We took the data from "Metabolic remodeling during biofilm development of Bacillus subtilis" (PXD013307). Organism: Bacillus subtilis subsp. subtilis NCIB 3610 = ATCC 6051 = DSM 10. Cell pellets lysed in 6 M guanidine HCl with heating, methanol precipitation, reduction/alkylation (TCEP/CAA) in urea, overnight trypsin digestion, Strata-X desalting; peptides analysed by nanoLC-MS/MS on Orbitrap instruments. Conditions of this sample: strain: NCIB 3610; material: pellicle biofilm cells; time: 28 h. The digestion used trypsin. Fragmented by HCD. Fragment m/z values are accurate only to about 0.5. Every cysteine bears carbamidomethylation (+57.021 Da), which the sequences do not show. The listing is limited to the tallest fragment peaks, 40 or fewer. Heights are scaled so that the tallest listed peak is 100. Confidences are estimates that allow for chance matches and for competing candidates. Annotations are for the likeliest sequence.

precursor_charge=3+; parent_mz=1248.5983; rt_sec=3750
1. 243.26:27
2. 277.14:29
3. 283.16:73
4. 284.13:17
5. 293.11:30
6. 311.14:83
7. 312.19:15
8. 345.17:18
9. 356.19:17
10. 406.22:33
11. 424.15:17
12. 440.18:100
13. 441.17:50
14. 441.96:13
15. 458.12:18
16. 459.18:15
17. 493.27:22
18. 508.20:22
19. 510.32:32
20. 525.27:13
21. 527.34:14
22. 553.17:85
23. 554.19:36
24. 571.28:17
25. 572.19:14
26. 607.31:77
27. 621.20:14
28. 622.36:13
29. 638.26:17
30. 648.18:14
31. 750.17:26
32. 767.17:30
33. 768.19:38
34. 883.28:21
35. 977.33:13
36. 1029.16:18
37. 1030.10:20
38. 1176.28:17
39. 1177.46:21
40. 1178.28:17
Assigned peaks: y4 at 510.32, y5 at 607.31, y6 at 767.17, y21^2+ at 1177.46, b2 at 311.14, b3 at 440.18, b4 at 553.17, y4-NH3 at 493.27, b2-H2O at 293.11, b5-H2O at 648.18, a2 at 283.16, a4 at 525.27, a5 at 638.26, y6-NH3 or y20-H2O^3+ at 750.17, b4 isotope at 554.19
Proposed peptide: FYELLPNVSITNSYGPTEATVEAAFFDCPPHEK 90%
Precursor mass error: +6.1 ppm; Share of listed intensity explained: 56%; Cleavages seen: 7 of 32; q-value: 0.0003; Source protein: Plipastatin synthase subunit D (ppsD, P94459); Location: 1774-1806; Protein's organism: Bacillus subtilis; Stretches of unproven order: F1-Y2, L5-N12, S13-D27, P30-K33